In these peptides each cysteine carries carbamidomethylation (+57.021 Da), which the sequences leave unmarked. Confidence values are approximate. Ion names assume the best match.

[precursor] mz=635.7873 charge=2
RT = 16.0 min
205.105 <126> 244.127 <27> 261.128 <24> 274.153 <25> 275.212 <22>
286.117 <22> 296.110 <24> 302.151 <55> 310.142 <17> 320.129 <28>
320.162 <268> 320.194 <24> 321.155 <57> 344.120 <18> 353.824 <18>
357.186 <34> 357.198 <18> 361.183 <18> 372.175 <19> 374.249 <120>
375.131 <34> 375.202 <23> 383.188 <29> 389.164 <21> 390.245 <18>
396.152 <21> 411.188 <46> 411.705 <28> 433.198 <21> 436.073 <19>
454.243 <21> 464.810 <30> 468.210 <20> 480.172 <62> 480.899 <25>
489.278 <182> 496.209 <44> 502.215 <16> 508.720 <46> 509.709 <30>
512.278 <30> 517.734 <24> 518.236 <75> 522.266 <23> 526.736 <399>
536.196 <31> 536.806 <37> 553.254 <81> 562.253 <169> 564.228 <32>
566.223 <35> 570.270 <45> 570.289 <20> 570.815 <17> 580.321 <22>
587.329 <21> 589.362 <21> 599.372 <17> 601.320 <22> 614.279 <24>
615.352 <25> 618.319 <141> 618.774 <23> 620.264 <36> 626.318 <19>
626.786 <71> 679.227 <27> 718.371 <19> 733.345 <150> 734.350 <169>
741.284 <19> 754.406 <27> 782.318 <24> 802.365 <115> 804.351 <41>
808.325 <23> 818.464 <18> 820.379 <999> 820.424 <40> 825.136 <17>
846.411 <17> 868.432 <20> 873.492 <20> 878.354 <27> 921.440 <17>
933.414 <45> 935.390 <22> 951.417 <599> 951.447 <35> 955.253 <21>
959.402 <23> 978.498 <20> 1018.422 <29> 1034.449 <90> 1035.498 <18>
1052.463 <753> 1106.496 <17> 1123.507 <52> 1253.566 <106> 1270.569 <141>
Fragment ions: 374.249: y3; 489.278: y4; 618.319: y5; 733.345: y6; 820.379: y7; 951.417: y8; 1052.463: y9; 526.736: y9^2+; 1123.507: y10; 562.253: y10^2+; 320.162: b3; 802.365: y7-18; 933.414: y8-18; 1034.449: y9-18; 517.734: y9-18^2+; 553.254: y10-18^2+; 302.151: b3-18; 626.786: prec-18^2+; 1270.569: prec; 244.127: internal DK; 320.129: internal TMS
Possible identities: {"FATMSDEDKAR": "99%"}
PTMs: none; Chemical formula: C52H83N15O20S; Calculated mass: 1269.5660 Da; Error: -4.6 ppm; Intensity explained: 65%; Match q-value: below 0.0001; Stretches of unproven order: K9-R11

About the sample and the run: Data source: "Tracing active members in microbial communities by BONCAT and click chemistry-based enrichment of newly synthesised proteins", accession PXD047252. The study covers Saccharomyces cerevisiae and Escherichia coli str. K-12 substr. W3110. The study develops a workflow to enrich newly synthesised proteins labelled by BONCAT (azidohomoalanine) using click chemistry and streptavidin affinity capture for metaproteomics. It was tested on a mixture of AHA-labelled E. coli shifted from glucose to lactose and unlabelled yeast. It was then applied to a laboratory biogas reactor community shifted from glucose to ethanol. Sample details: extract: newly synthesised protein eluate (amino acid-blocked streptavidin beads). The protease used was trypsin. Recorded on Bruker Daltonics timsTOF series.